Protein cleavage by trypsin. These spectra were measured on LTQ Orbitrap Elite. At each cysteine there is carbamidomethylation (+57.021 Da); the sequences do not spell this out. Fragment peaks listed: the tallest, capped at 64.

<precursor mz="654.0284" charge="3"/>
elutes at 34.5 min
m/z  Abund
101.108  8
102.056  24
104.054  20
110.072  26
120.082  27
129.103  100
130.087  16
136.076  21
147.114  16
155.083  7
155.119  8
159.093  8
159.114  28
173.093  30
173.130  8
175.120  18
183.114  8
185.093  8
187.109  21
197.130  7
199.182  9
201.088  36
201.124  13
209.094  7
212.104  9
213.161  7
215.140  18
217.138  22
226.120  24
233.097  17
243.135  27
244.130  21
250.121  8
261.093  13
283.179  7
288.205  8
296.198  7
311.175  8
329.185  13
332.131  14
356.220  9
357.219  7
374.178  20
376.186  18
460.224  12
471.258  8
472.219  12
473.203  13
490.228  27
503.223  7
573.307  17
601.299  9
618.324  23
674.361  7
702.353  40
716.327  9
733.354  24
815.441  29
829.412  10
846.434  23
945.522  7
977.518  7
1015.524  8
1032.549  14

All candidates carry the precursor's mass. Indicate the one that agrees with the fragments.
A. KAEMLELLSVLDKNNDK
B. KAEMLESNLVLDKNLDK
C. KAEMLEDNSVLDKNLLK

Answer: A

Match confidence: almost certain
Assigned peaks:
101.108 → a1
102.056 → imm. E
104.054 → imm. M
129.103 → y1-H2O
130.087 → y1-NH3
147.114 → y1
183.114 → b2-NH3
244.130 → y2-H2O
311.175 → b3-H2O
329.185 → b3
332.131 → int(AEM)
356.220 → int(LEL)
374.178 → int(EML)
376.186 → y3
460.224 → b4
471.258 → int(LDKN)
472.219 → y4-H2O
473.203 → y4-NH3
490.228 → y4
503.223 → int(EMLE)
573.307 → b5
601.299 → y5-NH3
618.324 → y5
674.361 → a6
702.353 → b6
716.327 → y6-NH3
733.354 → y6
815.441 → b7
829.412 → y7-NH3
846.434 → y7
945.522 → y8
1015.524 → y9-NH3
1032.549 → y9